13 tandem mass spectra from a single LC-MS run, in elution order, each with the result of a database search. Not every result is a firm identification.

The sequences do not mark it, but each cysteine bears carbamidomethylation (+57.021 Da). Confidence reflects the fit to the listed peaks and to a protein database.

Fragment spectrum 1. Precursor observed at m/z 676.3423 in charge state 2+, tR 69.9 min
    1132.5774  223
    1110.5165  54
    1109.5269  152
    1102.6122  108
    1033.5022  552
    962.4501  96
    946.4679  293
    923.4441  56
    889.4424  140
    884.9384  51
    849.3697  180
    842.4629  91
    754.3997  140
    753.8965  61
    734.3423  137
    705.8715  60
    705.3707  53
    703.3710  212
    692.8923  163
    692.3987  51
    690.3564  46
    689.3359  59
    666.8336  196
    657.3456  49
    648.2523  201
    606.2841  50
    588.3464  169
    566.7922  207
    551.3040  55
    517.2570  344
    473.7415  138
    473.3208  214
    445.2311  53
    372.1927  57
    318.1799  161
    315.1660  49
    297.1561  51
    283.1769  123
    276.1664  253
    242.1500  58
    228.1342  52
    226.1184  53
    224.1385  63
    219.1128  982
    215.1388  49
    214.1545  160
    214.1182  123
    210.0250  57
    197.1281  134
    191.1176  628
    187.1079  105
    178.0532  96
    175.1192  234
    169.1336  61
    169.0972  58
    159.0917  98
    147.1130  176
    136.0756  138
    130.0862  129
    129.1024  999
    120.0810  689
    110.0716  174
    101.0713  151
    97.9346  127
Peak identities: imm. F = 120.0810, imm. W = 159.0917, internal-VS-H2O = 169.0972, y1 = 175.1192, internal-VS = 187.1079, a2 = 191.1176, b2 = 219.1128, b3 = 318.1799, y7^2+ = 445.2311, y4 = 473.3208, y8^2+ = 473.7415, y9^2+ = 517.2570, y10^2+ = 566.7922, y5 = 588.3464, precursor-H2O^2+ = 666.8336, y6 = 703.3710, y7 = 889.4424, y8 = 946.4679, y9 = 1033.5022, y10 = 1132.5774
Proposed sequence: AFVSGWDDGKIR at M+1 - very strong, 99%

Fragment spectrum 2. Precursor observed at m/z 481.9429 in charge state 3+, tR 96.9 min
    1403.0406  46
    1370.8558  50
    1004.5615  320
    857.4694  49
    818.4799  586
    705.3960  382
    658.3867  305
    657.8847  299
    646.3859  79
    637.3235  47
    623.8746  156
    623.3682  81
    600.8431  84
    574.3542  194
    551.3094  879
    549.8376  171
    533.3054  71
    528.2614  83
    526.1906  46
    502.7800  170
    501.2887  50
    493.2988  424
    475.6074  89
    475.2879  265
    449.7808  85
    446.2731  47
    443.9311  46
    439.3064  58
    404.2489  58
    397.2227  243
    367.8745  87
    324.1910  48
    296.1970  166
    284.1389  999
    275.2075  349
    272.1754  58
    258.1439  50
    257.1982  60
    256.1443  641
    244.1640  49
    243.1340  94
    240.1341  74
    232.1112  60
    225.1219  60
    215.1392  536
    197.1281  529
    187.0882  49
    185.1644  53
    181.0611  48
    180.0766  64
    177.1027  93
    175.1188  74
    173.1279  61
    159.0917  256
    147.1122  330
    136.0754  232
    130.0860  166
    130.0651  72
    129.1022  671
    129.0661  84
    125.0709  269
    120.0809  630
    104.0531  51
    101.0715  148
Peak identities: imm. M = 104.0531, y1-H2O = 129.1022, y1-NH3 = 130.0860, y1 = 147.1122, imm. W = 159.0917, a2 = 215.1392, b2-H2O = 225.1219, b2 = 243.1340, y2-H2O = 257.1982, y2 = 275.2075, b3-H2O = 324.1910, y9^3+ = 367.8745, internal-PWL = 397.2227, y3 = 404.2489, y4 = 475.2879, precursor-H2O^3+ = 475.6074, y8^2+ = 502.7800, internal-PWLM = 528.2614, y9^2+ = 551.3094, y5 = 574.3542, y10^2+ = 600.8431, y6 = 705.3960, y7 = 818.4799, y8 = 1004.5615
Proposed sequence: EIVPWLMVAEKK at M+1 - very strong, 99%

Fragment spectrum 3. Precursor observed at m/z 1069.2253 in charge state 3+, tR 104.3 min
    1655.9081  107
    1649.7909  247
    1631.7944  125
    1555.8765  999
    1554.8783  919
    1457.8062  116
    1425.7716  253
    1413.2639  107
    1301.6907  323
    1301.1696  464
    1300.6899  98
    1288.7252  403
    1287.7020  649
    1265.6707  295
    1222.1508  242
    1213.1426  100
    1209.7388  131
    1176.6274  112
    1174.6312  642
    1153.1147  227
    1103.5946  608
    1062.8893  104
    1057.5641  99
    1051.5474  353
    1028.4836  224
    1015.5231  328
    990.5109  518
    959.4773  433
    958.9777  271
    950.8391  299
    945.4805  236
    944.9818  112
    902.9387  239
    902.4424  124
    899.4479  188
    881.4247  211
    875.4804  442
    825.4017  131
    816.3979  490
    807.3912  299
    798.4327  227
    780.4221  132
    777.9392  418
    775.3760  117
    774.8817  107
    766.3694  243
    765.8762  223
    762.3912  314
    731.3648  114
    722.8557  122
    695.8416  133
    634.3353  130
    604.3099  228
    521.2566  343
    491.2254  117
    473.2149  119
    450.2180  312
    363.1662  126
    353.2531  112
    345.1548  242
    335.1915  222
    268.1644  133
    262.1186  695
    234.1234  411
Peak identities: a2 = 234.1234, b2 = 262.1186, internal-PGL = 268.1644, y3 = 335.1915, b3-H2O = 345.1548, b3 = 363.1662, y4 = 450.2180, b4-H2O = 473.2149, b4 = 491.2254, y5 = 521.2566, b5 = 604.3099, y6 = 634.3353, b13^2+ = 695.8416, b14-NH3^2+ = 722.8557, b14^2+ = 731.3648, b15-H2O^2+ = 765.8762, b15-NH3^2+ = 766.3694, b15^2+ = 774.8817, y15^2+ = 777.9392, b16-H2O^2+ = 816.3979, b16^2+ = 825.4017, y8 = 875.4804, b8-H2O = 881.4247, b8 = 899.4479, b18^2+ = 902.4424, b18^2+ 13C = 902.9387, b19^2+ = 958.9777, b19^2+ 13C = 959.4773, y9 = 990.5109, b20^2+ = 1015.5231, precursor-NH3^3+ = 1062.8893, y10 = 1103.5946, y23^2+ = 1153.1147, y11 = 1174.6312, b24-NH3^2+ = 1213.1426, y12 = 1287.7020, y26^2+ = 1300.6899, y14 = 1457.8062, y15 = 1554.8783, y15 13C = 1555.8765, b16-H2O = 1631.7944, b16 = 1649.7909, y16 = 1655.9081
Proposed sequence: NFTQIASHPGLHSASTPGILALDLQLADTSK at M+2 - very strong, 99%

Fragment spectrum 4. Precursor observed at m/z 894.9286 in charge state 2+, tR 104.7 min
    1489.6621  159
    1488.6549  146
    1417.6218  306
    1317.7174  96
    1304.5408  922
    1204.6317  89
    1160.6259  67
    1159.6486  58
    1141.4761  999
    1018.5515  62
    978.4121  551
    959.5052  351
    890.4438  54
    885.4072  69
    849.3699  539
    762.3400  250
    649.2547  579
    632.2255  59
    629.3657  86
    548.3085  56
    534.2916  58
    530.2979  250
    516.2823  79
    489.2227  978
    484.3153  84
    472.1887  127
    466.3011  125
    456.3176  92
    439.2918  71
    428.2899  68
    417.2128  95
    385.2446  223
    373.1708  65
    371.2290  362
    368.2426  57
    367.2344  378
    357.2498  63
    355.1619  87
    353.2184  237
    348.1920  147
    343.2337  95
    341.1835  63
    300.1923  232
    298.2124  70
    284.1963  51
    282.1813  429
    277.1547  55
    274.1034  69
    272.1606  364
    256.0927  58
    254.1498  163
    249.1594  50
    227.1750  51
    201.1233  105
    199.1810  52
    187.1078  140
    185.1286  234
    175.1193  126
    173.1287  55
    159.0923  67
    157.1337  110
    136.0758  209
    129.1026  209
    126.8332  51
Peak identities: imm. Y = 136.0758, internal-IA-CO = 157.1337, internal-SI-CO = 173.1287, y1 = 175.1193, internal-IA = 185.1286, b2 = 187.1078, internal-SI = 201.1233, internal-LY-CO = 249.1594, internal-SIA-H2O = 254.1498, internal-SIA = 272.1606, internal-LY = 277.1547, b3-H2O = 282.1813, internal-IAL = 298.2124, b3 = 300.1923, a4 = 343.2337, internal-ALY = 348.1920, b4-H2O = 353.2184, b4 = 371.2290, internal-SIAL = 385.2446, a5 = 456.3176, b5-H2O = 466.3011, b5 = 484.3153, y4 = 489.2227, b6-H2O = 629.3657, y5-NH3 = 632.2255, y5 = 649.2547, y6 = 762.3400, y7 = 849.3699, y8 = 978.4121, y9 = 1141.4761, y10 = 1304.5408, y11 = 1417.6218, y12 = 1488.6549, y12 13C = 1489.6621
Proposed sequence: VSIALYYESLCPGCR at M+1 - very strong, 99%

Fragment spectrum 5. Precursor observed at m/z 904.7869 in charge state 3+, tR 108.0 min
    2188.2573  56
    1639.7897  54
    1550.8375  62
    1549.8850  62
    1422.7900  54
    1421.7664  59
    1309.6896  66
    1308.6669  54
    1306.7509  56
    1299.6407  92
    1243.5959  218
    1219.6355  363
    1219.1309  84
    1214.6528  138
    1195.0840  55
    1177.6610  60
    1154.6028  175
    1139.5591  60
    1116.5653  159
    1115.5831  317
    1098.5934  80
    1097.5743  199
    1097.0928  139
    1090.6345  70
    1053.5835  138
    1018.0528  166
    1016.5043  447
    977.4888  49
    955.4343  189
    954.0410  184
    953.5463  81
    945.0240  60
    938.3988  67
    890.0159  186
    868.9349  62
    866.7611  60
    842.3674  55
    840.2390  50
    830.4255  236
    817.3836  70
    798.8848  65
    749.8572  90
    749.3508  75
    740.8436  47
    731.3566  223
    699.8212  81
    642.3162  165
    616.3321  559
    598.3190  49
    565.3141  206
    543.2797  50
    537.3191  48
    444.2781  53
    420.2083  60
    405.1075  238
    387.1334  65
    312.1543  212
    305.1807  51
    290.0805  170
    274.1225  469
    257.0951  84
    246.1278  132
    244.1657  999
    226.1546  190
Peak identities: y3 = 305.1807, internal-VDP = 312.1543, b3 = 387.1334, y4 = 420.2083, y6-H2O = 598.3190, y6 = 616.3321, b11^2+ = 642.3162, b12^2+ = 699.8212, y7 = 731.3566, b13-NH3^2+ = 740.8436, b13^2+ = 749.3508, b13^2+ 13C = 749.8572, b14^2+ = 798.8848, y8 = 830.4255, b8-NH3 = 938.3988, b8 = 955.4343, y9 = 1016.5043, y20-H2O^2+ = 1097.0928, y10-H2O = 1097.5743, y10 = 1115.5831, y21-NH3^2+ = 1154.6028, b21-H2O^2+ = 1195.0840, y11 = 1214.6528, y22-NH3^2+ = 1219.1309, y22-NH3^2+ 13C = 1219.6355
Proposed sequence: CPENLNNIKAEDVVVWVDPVDGTK at M+1 - very strong, 98%

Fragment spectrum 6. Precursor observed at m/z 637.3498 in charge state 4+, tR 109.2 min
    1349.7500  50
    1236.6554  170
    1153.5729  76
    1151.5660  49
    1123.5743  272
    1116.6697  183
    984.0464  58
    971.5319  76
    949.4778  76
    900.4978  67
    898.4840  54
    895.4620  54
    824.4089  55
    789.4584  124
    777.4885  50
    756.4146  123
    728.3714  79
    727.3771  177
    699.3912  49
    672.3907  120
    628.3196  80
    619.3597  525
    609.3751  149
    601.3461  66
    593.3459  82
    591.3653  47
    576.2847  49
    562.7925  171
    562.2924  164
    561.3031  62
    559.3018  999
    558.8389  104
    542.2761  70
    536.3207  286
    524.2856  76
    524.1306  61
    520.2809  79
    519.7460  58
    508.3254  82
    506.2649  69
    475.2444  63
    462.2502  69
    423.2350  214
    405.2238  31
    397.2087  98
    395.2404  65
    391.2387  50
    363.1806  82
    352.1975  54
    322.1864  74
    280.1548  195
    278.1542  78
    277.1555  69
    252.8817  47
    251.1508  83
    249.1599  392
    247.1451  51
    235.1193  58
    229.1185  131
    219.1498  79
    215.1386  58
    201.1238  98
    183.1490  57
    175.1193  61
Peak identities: a2 = 249.1599, b2 = 277.1555, y9^2+ = 558.8389, y19^3+ = 756.4146, y6 = 777.4885, y16^2+ = 984.0464, y9 = 1116.6697
Proposed sequence: YIATQEEVDKHLPEILELFKK at M+3 - weak, 50% / something else - weak, 50%

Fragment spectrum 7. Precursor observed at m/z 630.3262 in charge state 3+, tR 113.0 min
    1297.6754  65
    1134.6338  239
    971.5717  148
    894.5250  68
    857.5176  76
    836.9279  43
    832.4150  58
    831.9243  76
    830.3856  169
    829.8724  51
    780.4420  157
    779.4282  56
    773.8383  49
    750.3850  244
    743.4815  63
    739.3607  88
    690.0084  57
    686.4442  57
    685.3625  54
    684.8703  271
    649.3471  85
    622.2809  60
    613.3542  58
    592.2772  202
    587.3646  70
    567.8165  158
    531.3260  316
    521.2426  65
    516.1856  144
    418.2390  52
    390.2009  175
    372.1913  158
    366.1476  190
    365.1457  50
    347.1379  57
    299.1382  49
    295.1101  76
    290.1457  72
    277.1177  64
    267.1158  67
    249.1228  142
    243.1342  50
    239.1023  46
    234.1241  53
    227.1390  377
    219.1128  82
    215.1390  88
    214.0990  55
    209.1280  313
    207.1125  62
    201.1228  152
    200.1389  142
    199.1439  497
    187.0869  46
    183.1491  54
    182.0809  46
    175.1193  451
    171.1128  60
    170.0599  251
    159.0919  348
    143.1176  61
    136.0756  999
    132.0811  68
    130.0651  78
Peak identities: imm. Y = 136.0756, y1 = 175.1193, a2 = 199.1439, b2-H2O = 209.1280, b2 = 227.1390, internal-YM-CO = 267.1158, y2 = 290.1457, internal-YM = 295.1101, internal-YMA = 366.1476, b3-H2O = 372.1913, b3 = 390.2009, y3 = 418.2390, b4 = 521.2426, y4 = 531.3260, y9^2+ = 567.8165, b5 = 592.2772, y10^2+ = 649.3471, y11^2+ = 684.8703, y6 = 743.4815, y12^2+ = 750.3850, y13^2+ = 831.9243, y7 = 857.5176, y8 = 971.5717, y9 = 1134.6338, y10 = 1297.6754
Proposed sequence: [Delta:H(2)C(2)]-LSYMAYYNNLVLKDR - strong, 85% / something else - very weak, 15%

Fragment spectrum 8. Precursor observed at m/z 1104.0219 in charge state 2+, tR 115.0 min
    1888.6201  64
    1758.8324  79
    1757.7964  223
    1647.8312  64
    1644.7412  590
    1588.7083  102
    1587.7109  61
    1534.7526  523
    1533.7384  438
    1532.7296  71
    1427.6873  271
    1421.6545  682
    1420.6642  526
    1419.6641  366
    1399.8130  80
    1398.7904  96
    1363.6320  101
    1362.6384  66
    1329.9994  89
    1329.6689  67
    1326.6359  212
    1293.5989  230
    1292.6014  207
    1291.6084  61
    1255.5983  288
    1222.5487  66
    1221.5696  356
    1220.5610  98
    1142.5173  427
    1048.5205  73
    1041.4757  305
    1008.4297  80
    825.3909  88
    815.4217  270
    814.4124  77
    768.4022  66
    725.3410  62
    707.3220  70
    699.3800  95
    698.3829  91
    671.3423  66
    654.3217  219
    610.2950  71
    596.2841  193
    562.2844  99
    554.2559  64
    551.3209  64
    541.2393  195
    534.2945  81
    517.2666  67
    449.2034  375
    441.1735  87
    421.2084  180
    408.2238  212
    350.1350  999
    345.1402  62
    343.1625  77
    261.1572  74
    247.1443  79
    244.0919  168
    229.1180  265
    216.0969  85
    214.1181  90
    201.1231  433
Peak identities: y2 = 261.1572, b3 = 350.1350, y3 = 408.2238, a4 = 421.2084, b4 = 449.2034, a5 = 534.2945, b5 = 562.2844, y5 = 596.2841, y6-NH3 = 707.3220, y7 = 825.3909, y9 = 1041.4757, y10 = 1142.5173, y11 = 1255.5983, y12 = 1326.6359, b13-H2O = 1363.6320, y13 = 1427.6873, y14 = 1587.7109, y14 13C = 1588.7083, y15 = 1644.7412, y16 = 1757.7964
Proposed sequence: SDFVLGCTALTSETQGMFNK at M+1 - strong, 90%

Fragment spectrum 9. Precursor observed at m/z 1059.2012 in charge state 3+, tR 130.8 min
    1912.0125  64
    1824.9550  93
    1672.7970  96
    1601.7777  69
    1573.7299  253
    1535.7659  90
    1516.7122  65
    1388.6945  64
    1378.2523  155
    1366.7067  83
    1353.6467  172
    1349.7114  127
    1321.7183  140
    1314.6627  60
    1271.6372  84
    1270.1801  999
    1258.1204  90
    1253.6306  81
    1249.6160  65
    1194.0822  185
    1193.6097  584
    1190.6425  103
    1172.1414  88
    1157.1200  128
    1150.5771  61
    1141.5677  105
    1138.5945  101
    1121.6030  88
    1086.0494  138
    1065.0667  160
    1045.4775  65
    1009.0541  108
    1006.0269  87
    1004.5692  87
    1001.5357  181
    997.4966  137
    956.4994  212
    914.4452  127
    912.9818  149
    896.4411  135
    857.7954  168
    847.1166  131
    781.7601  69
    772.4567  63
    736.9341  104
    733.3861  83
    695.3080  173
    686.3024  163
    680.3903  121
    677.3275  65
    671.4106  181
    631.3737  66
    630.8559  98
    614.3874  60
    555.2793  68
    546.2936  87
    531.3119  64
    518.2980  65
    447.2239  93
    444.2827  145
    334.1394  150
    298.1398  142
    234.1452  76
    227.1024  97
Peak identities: y2 = 234.1452, internal-GEF = 334.1394, y4 = 444.2827, internal-GEFL = 447.2239, a5 = 518.2980, y5 = 531.3119, b5 = 546.2936, y16^2+ = 912.9818, y17^2+ = 956.4994, y9 = 1001.5357, y18^2+ = 1006.0269, y19^2+ = 1086.0494, y10 = 1138.5945, y20-NH3^2+ = 1141.5677, y21^2+ = 1193.6097, y22-NH3^2+ = 1249.6160, y11 = 1253.6306, y22^2+ = 1258.1204, y23^2+ = 1314.6627, y12 = 1366.7067, y16 = 1824.9550, y17 = 1912.0125
Proposed sequence: LVGEFLESQCVSPTFIIDHPEIMSPLSK at M+2 - very strong, 98%

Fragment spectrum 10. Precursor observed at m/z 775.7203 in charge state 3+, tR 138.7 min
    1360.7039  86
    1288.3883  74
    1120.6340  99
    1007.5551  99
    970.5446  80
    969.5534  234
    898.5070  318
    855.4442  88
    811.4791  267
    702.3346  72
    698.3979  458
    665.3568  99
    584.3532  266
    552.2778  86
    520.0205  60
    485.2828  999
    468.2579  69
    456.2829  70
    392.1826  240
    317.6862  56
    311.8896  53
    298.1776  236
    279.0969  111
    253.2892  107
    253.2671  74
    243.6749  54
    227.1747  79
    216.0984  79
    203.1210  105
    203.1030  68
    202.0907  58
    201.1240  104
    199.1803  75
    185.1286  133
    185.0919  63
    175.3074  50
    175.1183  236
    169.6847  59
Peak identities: y1 = 175.1183, internal-IL-CO = 199.1803, internal-SL = 201.1240, internal-SQ = 216.0984, internal-IL = 227.1747, b2 = 279.0969, b3 = 392.1826, y5-NH3 = 468.2579, y5 = 485.2828, y6 = 584.3532, y7 = 698.3979, y8 = 811.4791, y9 = 898.5070, y10 = 969.5534
Proposed sequence: YDILTDTWSQMASLNVPAAAR at M+2 - strong, 90%

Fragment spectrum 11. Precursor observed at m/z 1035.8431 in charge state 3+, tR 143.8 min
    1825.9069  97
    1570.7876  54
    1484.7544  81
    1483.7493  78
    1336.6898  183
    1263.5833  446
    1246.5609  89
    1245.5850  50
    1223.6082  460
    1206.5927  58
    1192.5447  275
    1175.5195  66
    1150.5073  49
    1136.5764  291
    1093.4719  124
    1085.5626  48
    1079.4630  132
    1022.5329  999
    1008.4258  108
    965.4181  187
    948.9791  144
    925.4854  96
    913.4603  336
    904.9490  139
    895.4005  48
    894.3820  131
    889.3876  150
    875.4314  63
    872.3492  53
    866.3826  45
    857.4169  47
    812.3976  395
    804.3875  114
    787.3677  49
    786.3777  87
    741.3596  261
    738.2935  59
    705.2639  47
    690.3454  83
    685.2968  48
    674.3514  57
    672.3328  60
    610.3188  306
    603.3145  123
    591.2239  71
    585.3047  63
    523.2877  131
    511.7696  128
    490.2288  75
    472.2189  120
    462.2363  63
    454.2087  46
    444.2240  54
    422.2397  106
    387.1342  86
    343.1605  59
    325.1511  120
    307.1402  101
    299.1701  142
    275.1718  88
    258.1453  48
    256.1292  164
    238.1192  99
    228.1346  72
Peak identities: internal-IN = 228.1346, y2-NH3 = 258.1453, y2 = 275.1718, b3 = 299.1701, internal-AP[Oxidation]GT = 343.1605, internal-PEC = 387.1342, y3 = 422.2397, internal-FLSN = 462.2363, y9^2+ = 511.7696, y4 = 523.2877, internal-PECGF = 591.2239, y5 = 610.3188, b6 = 685.2968, internal-PECGFF = 738.2935, y6 = 741.3596, y7 = 812.3976, b8 = 889.3876, y8 = 925.4854, y9 = 1022.5329, b10 = 1093.4719, y10 = 1136.5764, b11-NH3 = 1175.5195, b11 = 1192.5447, y11-NH3 = 1206.5927, y11 = 1223.6082, b12-NH3 = 1246.5609, b12 = 1263.5833, y12 = 1336.6898, y13 = 1483.7493, y13 13C = 1484.7544, y14 = 1570.7876
Proposed sequence: AINPECGFFGVAP[Oxidation]GTSFLSNPIAMSTFQK at M+1 - strong, 90%

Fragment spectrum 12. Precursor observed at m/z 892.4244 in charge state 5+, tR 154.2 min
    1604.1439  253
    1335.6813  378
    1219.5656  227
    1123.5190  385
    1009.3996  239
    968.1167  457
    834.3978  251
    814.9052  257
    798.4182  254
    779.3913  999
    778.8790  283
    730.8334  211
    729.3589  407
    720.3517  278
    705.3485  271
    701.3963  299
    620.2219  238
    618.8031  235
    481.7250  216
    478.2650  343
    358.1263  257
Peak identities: b11^2+ = 618.8031, y6 = 701.3963, y12-H2O^2+ = 720.3517, y12^2+ = 729.3589, y13^2+ = 778.8790, b14^2+ = 798.4182, b10 = 1123.5190, b11-NH3 = 1219.5656, b12 = 1335.6813
Proposed sequence: AAEQAHLWSELVFLYEKYEEYDN[Deamidated]AVQTMMQHPTVAWK at M+1 - very weak, 30% / AAEQAHLWSELVFLYEKYEEYDNAVQTMMQHPTVAWK at M+2 - very weak, 15% / AAEQAHLWSELVFLYEKYEEYDNAVQ[Deamidated]TMMQHPTVAWK at M+1 - very weak, 5% / AAEQAHLWSELVFLYEKYEEYDNAVQTMMQ[Deamidated]HPTVAWK at M+1 - very weak, 5% / something else - weak, 45%
The extra dalton could be deamidation or an isotope peak.

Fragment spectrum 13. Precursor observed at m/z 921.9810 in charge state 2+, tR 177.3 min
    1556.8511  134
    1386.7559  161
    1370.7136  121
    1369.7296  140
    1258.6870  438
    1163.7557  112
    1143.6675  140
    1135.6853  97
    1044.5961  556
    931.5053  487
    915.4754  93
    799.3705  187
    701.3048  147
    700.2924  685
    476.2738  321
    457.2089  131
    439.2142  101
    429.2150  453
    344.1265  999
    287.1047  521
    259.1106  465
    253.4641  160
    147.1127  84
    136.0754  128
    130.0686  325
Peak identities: a1 = 130.0686, y1 = 147.1127, a2 = 259.1106, b2 = 287.1047, b3 = 344.1265, a4 = 429.2150, b4 = 457.2089, y4 = 476.2738, b6 = 700.2924, b7 = 799.3705, y8 = 931.5053, y9 = 1044.5961, y10 = 1143.6675, y11 = 1258.6870, y12-NH3 = 1369.7296, y12 = 1386.7559, y14 = 1556.8511
Proposed sequence: [Delta:H(2)C(2)]-MEGLQDVIQDIVSEIK - moderate, 80% / something else - very weak, 20%

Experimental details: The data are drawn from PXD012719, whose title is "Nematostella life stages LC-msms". Origin (species): Nematostella vectensis. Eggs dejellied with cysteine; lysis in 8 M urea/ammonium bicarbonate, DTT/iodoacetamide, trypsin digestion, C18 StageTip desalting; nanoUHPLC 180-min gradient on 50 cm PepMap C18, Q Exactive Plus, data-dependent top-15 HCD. Cleaved with trypsin. Peptide fragmentation: HCD.